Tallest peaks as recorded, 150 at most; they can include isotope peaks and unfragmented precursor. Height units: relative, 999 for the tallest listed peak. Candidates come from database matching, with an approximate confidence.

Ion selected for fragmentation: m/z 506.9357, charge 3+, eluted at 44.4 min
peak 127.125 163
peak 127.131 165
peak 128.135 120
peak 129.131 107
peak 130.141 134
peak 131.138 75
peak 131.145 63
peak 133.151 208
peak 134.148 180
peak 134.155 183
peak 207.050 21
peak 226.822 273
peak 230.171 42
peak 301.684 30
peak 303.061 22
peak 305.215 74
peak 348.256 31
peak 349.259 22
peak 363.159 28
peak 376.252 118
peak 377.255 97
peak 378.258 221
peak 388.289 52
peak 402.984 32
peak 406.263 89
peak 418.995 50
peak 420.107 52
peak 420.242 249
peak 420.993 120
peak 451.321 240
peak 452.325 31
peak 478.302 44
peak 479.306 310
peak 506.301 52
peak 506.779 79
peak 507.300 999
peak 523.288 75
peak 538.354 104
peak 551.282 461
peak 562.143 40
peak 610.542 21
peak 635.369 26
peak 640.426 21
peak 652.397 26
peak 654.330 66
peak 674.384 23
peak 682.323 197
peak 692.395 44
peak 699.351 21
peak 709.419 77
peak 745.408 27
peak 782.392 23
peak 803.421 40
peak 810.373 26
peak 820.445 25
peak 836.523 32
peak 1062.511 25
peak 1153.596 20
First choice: [TMTpro]-DMMQGNSK[TMTpro] - 99%
PTMs: a TMTpro tag on the N-terminus and a TMTpro tag on K8; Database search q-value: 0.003; Neutral mass: 1517.785 Da; Stretches of unproven order: none
Peak annotations: reporter ion 127.125 | reporter ion 127.131 | reporter ion 128.135 | reporter ion 129.131 | reporter ion 130.141 | reporter ion 131.138 | reporter ion 131.145 | reporter ion 133.151 | reporter ion 134.148 | reporter ion 134.155 | cleaved tag 305.215 | b1 420.242 | y1 451.321 | y1 13C 452.325 | a2 523.288 | y2 538.354 | b2 551.282 | y3-NH3 635.369 | y3 652.397 | a3 654.330 | b3 682.323 | y4-NH3 692.395 | y4 709.419 | y5-NH3 820.445

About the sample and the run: Digestion: trypsin. The instrument in this experiment was Orbitrap Fusion Lumos.